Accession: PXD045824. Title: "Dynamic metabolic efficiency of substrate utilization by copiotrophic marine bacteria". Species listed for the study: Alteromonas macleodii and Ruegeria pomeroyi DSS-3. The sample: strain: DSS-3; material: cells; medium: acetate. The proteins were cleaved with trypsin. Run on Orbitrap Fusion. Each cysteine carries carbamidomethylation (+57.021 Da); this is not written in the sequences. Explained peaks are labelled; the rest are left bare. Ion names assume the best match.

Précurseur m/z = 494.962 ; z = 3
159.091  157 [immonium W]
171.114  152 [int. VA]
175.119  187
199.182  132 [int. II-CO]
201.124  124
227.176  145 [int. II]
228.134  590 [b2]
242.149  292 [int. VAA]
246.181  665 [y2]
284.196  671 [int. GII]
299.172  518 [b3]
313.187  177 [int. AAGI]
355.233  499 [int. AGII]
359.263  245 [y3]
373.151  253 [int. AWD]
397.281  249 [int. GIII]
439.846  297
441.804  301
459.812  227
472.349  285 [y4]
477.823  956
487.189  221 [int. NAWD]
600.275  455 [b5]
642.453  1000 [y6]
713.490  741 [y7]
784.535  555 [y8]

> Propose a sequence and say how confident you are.
LNAWDVAAGIIIVK - 0.99